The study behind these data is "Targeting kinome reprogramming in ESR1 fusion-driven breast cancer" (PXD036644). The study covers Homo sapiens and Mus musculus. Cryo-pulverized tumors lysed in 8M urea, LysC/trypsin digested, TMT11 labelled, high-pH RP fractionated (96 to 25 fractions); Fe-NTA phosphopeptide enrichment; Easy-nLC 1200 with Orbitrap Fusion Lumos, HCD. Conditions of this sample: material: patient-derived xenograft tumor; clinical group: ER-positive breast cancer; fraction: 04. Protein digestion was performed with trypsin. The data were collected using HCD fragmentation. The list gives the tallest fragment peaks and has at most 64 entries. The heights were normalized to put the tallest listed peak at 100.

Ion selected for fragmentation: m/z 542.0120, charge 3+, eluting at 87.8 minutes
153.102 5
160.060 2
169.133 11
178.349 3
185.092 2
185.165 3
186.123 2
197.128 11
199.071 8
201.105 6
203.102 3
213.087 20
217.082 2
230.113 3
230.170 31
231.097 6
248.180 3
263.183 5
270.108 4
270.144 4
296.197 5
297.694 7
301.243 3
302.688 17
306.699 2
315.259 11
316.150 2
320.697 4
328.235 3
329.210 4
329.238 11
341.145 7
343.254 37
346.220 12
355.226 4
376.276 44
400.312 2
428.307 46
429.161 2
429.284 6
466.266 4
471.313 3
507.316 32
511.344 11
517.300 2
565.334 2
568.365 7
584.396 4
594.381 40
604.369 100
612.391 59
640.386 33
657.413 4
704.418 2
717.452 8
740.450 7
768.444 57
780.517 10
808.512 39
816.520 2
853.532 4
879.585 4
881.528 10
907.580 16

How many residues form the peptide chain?
11 amino acid residues.

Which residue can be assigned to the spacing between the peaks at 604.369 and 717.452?
Between the peaks lies a gap of 113.083, matching leucine or isoleucine (L/I), for which the residue mass is 113.084.

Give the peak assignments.
376.276 (y1 +K(tmt)); 507.316 (y2 +M); 604.369 (y3 +P); 302.688 (y3²⁺); 717.452 (y4 +I); 816.520 (y5 +V); 343.254 (b1 +(tmt)-I); 511.344 (b3 +PA); 612.391 (b4 +T); 808.512 (b6 +PV); 907.580 (b7 +V); 594.381 (b4-H2O); 315.259 (a1); 584.396 (a4); 780.517 (a6); 879.585 (a7); 169.133 (int(PV-CO)); 197.128 (int(PV)); 270.144 (int(PAT)); 296.197 (int(PVV)); 466.266 (int(PATPV)); 565.334 (int(PATPVV)); 230.170 (tag ion)

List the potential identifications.
(tmt)-IPATPVVIPMK(tmt)
Assignment confidence: 0.99